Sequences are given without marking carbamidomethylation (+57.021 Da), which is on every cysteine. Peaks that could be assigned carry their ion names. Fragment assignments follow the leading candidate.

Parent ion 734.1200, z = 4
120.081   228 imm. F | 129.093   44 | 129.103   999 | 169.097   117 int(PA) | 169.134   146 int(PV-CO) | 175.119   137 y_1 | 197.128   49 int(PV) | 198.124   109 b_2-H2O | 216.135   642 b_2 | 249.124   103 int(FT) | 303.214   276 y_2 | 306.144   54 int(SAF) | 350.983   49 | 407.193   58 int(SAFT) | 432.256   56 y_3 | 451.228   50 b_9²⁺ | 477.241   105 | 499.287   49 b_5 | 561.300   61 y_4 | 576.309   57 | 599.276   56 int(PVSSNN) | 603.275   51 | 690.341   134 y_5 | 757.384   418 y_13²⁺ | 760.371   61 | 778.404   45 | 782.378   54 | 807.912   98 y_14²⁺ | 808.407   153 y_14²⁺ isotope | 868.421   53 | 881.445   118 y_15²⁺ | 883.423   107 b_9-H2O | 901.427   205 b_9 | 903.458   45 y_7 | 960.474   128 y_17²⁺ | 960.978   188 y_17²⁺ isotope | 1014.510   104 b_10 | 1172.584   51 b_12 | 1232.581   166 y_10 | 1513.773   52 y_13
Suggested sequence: SKPVSSNNSLSAFTPALSNQNVEEEKR, probability 0.99
Modifications: none; Formula: C123H201N37O46; Bond coverage: 14 of 26; Source protein: Germinal-center associated nuclear protein (MCM3AP, O60318); Location: 210-236

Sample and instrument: In terms of species, the sample is from Homo sapiens. The spectra were recorded with HCD fragmentation.